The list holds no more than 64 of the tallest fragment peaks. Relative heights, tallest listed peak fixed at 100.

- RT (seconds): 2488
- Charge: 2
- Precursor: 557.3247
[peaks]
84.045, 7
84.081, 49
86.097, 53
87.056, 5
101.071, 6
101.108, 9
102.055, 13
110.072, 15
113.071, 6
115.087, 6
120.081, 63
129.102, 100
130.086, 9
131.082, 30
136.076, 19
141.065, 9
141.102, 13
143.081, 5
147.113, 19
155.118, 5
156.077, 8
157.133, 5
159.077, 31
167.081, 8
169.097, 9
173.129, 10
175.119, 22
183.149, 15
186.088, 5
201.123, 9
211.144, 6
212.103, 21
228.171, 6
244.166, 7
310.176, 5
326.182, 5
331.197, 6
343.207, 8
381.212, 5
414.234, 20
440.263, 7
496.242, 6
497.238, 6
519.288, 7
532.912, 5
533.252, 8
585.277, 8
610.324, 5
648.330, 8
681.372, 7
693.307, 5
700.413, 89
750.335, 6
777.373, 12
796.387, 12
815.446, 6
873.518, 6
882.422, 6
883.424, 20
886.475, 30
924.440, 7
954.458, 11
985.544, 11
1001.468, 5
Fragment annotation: y6 = 700.413; immonium F = 120.081; immonium L/I = 86.097; immonium K-NH3 = 84.081; y8 = 886.475; y1 = 175.119; b4 = 414.234; y9 = 985.544; a1 = 101.108; y3 = 343.207; b2-NH3 = 211.144; b2 = 228.171; y7 = 815.446; y3-NH3 = 326.182
Call: KVADPLFPAR
Posterior probability: 0.99
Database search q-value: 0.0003; Protein match: 60S ribosomal protein L7a (Esi_0043_0040, D8LN40); Residues: 18-27
Likely also present: APNGQEFFEETRDK (3+), giving y1 = 147.113; b2 = 169.097; y4 = 519.288; y5 = 648.330; y6 = 777.373; y7 = 924.440

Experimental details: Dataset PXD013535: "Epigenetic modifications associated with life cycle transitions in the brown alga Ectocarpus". Species sampled: Ectocarpus siliculosus. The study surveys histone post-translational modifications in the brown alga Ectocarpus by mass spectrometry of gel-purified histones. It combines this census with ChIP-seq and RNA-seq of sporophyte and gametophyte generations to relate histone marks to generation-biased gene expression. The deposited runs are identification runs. Experimental condition: strain: Ec32; material: histones from isolated nuclei; extract: acid-extracted histones, SDS-PAGE gel band, protease digest. The digestion used trypsin. Measured on Q Exactive HF-X (HCD).